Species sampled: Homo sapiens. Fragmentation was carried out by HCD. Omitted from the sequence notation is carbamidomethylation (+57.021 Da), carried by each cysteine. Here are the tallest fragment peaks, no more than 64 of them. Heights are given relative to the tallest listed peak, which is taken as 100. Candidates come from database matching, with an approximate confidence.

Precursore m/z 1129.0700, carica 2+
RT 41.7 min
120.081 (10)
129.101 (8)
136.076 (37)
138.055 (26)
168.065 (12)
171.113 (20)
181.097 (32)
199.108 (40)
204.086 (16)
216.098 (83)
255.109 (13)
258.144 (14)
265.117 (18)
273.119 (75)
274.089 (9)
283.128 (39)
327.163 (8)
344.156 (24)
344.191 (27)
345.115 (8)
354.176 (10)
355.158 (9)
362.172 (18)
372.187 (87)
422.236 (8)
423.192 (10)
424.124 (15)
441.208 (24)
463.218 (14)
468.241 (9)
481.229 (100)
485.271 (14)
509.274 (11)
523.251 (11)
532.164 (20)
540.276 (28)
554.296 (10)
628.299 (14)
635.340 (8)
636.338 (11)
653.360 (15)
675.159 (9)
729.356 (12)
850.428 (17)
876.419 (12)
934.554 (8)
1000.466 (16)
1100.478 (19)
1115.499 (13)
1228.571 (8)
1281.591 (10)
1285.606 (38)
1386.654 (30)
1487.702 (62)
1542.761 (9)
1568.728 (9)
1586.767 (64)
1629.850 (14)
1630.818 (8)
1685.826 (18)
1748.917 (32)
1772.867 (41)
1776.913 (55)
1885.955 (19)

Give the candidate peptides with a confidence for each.
- NTGVISVVTTGLDRESFPTYT [99%]

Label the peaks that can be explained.
imm. F 120.081
imm. Y 136.076
int(GL) 171.113
int(PT-H2O) 181.097
int(PT) 199.108
b2 216.098
b3-H2O 255.109
int(TGV) 258.144
y2-H2O 265.117
b3 273.119
y2 283.128
a4 344.191
b4-H2O 354.176
b4-NH3 355.158
int(PTY) 362.172
b4 372.187
y4-H2O 463.218
b5-NH3 468.241
y4 481.229
b5 485.271
b6-H2O 554.296
y5 628.299
b7-H2O 653.360
y8 1000.466
y9 1115.499
y11 1285.606
y12 1386.654
y13 1487.702
y14 1586.767
b16 1629.850
y15 1685.826
a17 1748.917
y16 1772.867
b17 1776.913
y17 1885.955

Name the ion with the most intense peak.
The ion y4 accounts for m/z 481.229: the last 4 residues (PTYT), charge 1+.

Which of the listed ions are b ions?
b2, b3, b4, b5, b16 and b17.

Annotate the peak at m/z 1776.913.
That peak, m/z 1776.913, is b17: the first 17 residues (NTGVISVVTTGLDRESF), charge 1+.

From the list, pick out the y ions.
y2, y4, y5, y8, y9, y11, y12, y13, y14, y15, y16 and y17.